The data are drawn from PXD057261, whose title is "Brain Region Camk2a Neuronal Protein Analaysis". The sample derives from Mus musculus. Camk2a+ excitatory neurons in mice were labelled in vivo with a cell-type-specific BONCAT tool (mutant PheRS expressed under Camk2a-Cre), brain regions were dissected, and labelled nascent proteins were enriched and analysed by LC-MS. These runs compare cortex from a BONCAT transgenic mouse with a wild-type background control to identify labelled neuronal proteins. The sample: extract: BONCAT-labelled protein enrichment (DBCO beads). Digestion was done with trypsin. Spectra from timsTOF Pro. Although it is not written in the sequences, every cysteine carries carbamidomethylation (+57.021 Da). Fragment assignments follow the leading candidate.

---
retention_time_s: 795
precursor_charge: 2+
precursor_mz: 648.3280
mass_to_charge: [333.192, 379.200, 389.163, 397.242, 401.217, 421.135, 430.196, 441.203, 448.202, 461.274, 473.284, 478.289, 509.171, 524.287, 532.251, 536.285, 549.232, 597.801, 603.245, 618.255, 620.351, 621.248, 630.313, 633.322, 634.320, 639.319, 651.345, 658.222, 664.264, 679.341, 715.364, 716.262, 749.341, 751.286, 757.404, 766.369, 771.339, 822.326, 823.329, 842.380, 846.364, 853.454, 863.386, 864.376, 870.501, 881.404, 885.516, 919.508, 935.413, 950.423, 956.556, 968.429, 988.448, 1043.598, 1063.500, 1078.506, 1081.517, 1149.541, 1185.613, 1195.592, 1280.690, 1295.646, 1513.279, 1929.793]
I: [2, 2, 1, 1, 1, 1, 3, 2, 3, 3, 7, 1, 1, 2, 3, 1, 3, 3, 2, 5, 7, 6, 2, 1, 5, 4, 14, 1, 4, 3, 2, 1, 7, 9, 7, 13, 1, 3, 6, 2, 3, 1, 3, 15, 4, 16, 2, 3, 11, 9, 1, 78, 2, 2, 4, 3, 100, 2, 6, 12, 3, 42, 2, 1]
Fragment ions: y4 = 461.274, y5 +W[Trp->Kynurenin] = 651.345, y6 +D = 766.369, y7 +D = 881.404, y7++ = 441.203, y8 +S = 968.429, y9 +L = 1081.517, y10++ +I = 597.801, b9 = 1078.506, b10 +A = 1149.541, y5-NH3 = 634.320, y6-NH3 = 749.341, y7-H2O = 863.386, y7-NH3 = 864.376, y8-H2O = 950.423, y9-H2O = 1063.500, y9-H2O++ = 532.251, b4-H2O = 397.242, parent-H2O++ = 639.319, parent = 1295.646, int(DDW[Trp->Kynurenin]) = 421.135, int(DDW[Trp->Kynurenin]K) = 549.232
Possible sequences: {"TILSDDW[Trp->Kynurenin]KDAK": "90%"}
Molecular formula: C56H90N14O21 | Calculated monoisotopic mass: 1294.6405 Da | Mass error: +0.7 ppm | Explained intensity: 70% | Bonds covered: 9 of 10